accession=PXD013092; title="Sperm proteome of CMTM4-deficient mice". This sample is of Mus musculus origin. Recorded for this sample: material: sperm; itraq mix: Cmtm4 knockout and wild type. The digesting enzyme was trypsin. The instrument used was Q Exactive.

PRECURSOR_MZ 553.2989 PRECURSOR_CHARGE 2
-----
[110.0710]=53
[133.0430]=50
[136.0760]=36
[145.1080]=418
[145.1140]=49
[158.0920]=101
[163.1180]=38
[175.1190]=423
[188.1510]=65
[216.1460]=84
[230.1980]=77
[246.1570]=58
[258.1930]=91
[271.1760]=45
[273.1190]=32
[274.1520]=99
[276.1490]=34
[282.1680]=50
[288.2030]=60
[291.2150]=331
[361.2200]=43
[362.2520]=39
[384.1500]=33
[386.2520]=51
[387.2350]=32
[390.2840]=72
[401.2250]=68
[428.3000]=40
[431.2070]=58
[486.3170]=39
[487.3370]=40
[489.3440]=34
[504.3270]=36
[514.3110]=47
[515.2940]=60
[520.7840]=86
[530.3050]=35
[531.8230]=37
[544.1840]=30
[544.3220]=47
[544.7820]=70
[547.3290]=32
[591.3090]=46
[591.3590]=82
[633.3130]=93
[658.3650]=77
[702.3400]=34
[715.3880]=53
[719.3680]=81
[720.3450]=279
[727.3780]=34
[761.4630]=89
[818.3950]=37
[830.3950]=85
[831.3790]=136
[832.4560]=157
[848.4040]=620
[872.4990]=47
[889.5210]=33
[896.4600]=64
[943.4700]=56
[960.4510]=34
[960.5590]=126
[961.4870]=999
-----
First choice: [iTRAQ4plex]-IQSGQC[Carbamidomethyl]LR
Estimated probability: 99%
Chemical formula: C42[13C]3H80N15[15N]O14S | Precursor mass error: +0.1 ppm | Bond coverage: 7 of 7 | Source protein: WD40 repeat-containing protein SMU1 (Smu1, Q3UKJ7) | Protein positions: 293-300 | Precursor neutral mass: 1104.583 Da | Order not fixed by the main ion series: none
Fragment matches:
-----
[110.0710]=53 ?
[133.0430]=50 immonium C(cam)
[136.0760]=36 ?
[145.1080]=418 intact tag
[145.1140]=49 ?
[158.0920]=101 y1-NH3
[163.1180]=38 ?
[175.1190]=423 y1
[188.1510]=65 ?
[216.1460]=84 ?
[230.1980]=77 a1
[246.1570]=58 ?
[258.1930]=91 b1
[271.1760]=45 y2-NH3
[273.1190]=32 int(QSG)
[274.1520]=99 ?
[276.1490]=34 ?
[282.1680]=50 ?
[288.2030]=60 y2
[291.2150]=331 ?
[361.2200]=43 ?
[362.2520]=39 ?
[384.1500]=33 ?
[386.2520]=51 b2
[387.2350]=32 ?
[390.2840]=72 ?
[401.2250]=68 ?
[428.3000]=40 ?
[431.2070]=58 y3-NH3
[486.3170]=39 ?
[487.3370]=40 ?
[489.3440]=34 ?
[504.3270]=36 ?
[514.3110]=47 ?
[515.2940]=60 ?
[520.7840]=86 ?
[530.3050]=35 b4
[531.8230]=37 ?
[544.1840]=30 ?
[544.3220]=47 ?
[544.7820]=70 p-NH3++
[547.3290]=32 ?
[591.3090]=46 ?
[591.3590]=82 ?
[633.3130]=93 y5
[658.3650]=77 b5
[702.3400]=34 y6-H2O
[715.3880]=53 ?
[719.3680]=81 ?
[720.3450]=279 y6
[727.3780]=34 ?
[761.4630]=89 ?
[818.3950]=37 b6
[830.3950]=85 y7-H2O
[831.3790]=136 y7-NH3
[832.4560]=157 ?
[848.4040]=620 y7
[872.4990]=47 ?
[889.5210]=33 ?
[896.4600]=64 ?
[943.4700]=56 ?
[960.4510]=34 ?
[960.5590]=126 ?
[961.4870]=999 ?
-----